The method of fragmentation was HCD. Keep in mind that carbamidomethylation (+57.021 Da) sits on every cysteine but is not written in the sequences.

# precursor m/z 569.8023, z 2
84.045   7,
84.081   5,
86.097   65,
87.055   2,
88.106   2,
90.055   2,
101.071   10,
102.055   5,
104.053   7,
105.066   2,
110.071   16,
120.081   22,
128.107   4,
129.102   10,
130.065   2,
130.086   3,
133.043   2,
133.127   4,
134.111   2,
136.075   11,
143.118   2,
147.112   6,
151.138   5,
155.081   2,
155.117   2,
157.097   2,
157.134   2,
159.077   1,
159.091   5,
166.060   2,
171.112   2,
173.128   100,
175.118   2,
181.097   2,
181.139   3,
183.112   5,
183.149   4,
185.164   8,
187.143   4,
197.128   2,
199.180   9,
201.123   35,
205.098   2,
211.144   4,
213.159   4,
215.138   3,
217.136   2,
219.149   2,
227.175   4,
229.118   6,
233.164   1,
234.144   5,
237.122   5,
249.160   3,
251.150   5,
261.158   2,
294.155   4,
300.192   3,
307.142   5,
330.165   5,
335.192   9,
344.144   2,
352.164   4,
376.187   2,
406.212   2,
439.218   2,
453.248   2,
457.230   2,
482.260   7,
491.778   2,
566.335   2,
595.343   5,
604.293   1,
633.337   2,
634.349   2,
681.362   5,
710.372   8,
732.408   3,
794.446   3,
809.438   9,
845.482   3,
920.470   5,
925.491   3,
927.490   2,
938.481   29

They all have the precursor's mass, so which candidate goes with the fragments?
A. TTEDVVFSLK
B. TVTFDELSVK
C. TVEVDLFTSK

C; TVEVDLFTSK.

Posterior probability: 99%
Fragment annotation: 84.05 = E-H2O immonium | 84.08 = K-NH3 immonium | 86.10 = L/I immonium | 102.06 = E immonium | 120.08 = F immonium | 129.10 = y1-H2O | 130.09 = y1-NH3 | 147.11 = y1 | 173.13 = a2 | 183.11 = b2-H2O | 201.12 = b2 | 229.12 = int(VE) | 233.16 = int(LF-CO) | 234.14 = y2 | 261.16 = int(LF) | 330.17 = b3 | 335.19 = y3 | 344.14 = int(EVD) | 376.19 = int(DLF) | 457.23 = int(EVDL) | 482.26 = y4 | 595.34 = y5 | 710.37 = y6 | 809.44 = y7 | 920.47 = y8-H2O | 938.48 = y8